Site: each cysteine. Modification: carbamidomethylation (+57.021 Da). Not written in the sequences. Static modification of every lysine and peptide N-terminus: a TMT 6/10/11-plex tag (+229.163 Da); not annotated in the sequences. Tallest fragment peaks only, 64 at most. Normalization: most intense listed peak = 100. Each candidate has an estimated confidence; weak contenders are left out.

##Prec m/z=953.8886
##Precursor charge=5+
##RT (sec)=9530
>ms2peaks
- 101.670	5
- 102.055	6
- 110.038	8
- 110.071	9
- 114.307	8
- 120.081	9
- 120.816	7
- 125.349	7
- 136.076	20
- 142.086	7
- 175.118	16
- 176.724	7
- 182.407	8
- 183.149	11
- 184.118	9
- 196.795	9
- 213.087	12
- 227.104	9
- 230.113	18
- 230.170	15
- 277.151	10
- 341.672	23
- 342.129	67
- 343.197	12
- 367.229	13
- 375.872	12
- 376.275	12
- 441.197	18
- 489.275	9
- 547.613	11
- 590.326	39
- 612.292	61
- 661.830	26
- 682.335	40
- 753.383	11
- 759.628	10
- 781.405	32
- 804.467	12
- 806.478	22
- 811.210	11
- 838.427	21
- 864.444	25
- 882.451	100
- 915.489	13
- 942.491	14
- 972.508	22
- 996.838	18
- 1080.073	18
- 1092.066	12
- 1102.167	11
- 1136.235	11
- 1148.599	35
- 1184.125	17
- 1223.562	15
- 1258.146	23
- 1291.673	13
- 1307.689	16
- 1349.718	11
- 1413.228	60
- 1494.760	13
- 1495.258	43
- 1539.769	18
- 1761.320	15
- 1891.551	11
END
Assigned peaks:
  102.055 immonium E
  110.071 immonium H
  120.081 immonium F
  136.076 immonium Y
  175.118 y1
  184.118 b1++
  213.087 int(PD)
  227.104 int(PE)
  230.113 int(SAA)
  230.170 tag ion
  277.151 b3++
  341.672 b4++
  342.129 int(PED)
  343.197 int(LSAA)
  367.229 b1
  441.197 int(PEDV)
  590.326 y5
  612.292 b9++
  661.830 b10++
  682.335 b4
  781.405 b5
  864.444 b6-H2O
  882.451 b6
  915.489 y8
  942.491 y23+++
  972.508 y9
  996.838 y24+++
  1080.073 y17++
  1148.599 y18++
  1184.125 y19++
  1223.562 b9
  1291.673 y12
  1413.228 y23++
  1494.760 y24++
  1495.258 y24++ isotope
  1539.769 y14
Proposed sequence: HGEEVTPEDVLSAAIYPDVFAHFKDFTATFGPLDSLNTR, 0.90
Modifications: only the fixed ones
Formula: C212[13C]8H328N50[15N]2O66
Mass error: -1.1 ppm
Matched intensity: 74%
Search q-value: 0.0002
Observed mass: 4764.407 Da

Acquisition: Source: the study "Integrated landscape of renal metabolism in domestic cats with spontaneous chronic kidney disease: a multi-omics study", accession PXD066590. Organism of origin: Felis catus. Recorded for this sample: material: kidney medulla. Digestion enzyme: trypsin. The instrument used was Orbitrap Fusion Lumos.